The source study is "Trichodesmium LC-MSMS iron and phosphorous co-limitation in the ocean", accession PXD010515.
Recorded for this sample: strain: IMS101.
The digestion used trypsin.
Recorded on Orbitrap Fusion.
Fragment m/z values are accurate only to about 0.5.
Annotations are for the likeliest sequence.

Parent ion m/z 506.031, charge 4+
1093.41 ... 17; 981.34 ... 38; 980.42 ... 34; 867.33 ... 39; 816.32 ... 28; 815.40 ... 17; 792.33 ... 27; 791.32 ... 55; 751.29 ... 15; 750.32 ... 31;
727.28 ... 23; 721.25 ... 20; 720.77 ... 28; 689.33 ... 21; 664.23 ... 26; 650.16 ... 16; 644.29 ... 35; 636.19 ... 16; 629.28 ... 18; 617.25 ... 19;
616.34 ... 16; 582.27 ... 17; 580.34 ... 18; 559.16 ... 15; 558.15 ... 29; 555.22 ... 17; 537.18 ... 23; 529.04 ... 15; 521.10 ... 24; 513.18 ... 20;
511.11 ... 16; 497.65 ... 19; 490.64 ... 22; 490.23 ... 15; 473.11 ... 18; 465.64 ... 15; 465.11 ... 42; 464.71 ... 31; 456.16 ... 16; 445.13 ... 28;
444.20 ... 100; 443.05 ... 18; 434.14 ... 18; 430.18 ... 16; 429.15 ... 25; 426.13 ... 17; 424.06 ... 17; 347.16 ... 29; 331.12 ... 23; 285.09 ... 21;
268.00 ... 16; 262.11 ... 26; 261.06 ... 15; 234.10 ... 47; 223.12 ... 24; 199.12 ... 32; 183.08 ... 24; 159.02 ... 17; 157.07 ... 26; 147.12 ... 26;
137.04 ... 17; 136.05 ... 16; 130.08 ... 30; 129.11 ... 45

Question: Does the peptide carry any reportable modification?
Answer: Yes, record oxidation on M3.

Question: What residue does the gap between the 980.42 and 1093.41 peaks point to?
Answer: Delta = 112.99; match: leucine or isoleucine (L/I) (residue mass 113.08).

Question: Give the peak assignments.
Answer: 147.12 = y1 +K, 234.10 = y2 +S, 347.16 = y3 +I, 444.20 = y4 +P, 867.33 = y8, 434.14 = y8 2+, 980.42 = y9 +L, 490.64 = y9 2+, 1093.41 = y10 +I, 689.33 = y12 2+ +FH, 644.29 = b6, 791.32 = b7 +F, 465.11 = b8 2+ +H, 720.77 = b13 2+, 129.11 = y1-H2O, 183.08 = b2-NH3, 513.18 = b5-H2O, 445.13 = y4 isotope

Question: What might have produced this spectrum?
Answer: KAM(ox)LAIFHILGDNHPISK (99%)

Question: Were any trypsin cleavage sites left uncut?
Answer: The chain stayed uncut after K1, which makes 1.

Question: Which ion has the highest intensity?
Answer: Peak m/z 444.20 -> y4: the last 4 residues (PISK), charge 1+.